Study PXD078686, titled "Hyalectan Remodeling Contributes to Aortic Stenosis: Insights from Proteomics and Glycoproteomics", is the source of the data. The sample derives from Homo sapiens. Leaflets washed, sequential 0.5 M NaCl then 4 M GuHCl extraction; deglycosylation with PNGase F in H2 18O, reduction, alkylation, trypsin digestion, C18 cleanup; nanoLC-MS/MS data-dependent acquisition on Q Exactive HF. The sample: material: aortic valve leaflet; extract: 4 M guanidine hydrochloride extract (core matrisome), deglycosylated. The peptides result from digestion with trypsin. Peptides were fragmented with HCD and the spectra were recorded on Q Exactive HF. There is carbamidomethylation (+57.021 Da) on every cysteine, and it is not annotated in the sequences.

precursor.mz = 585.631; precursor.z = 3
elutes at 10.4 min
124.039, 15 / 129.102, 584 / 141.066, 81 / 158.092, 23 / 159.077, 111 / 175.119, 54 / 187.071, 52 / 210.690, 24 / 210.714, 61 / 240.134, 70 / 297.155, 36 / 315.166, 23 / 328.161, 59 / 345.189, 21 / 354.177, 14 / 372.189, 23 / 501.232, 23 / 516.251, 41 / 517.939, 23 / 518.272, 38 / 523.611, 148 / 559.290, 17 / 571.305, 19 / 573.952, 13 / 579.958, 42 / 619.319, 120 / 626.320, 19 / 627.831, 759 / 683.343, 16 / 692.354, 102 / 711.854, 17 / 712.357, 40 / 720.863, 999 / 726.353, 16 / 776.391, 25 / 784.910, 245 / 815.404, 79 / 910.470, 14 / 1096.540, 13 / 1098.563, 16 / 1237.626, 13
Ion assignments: y1 +R at 175.119; y3 +P[Oxidation]G at 345.189; y5 +GN at 516.251; y8 +GEI at 815.404; y11^2+ +GLR at 571.305; y12^2+ +P[Oxidation] at 627.831; y13^2+ +E at 692.354; y14^2+ +G at 720.863; y15^2+ +K at 784.910; y15^3+ at 523.611; b2 +GE at 187.071; b3 +K at 315.166; b4 +G at 372.189; b5 +E at 501.232; y1-NH3 at 158.092; y3-NH3 at 328.161; y12-NH3 at 1237.626; y12-NH3^2+ at 619.319; y13-H2O^2+ at 683.343; y14-H2O^2+ at 711.854; y14-NH3^2+ at 712.357; y15-NH3^2+ at 776.391; b3-H2O at 297.155; b4-H2O at 354.177; a2 at 159.077; parent-NH3^3+ at 579.958
Match: GEKGEP[Oxidation]GLRGEIGNP[Oxidation]GR, leaning
Precursor neutral mass: 1753.871 Da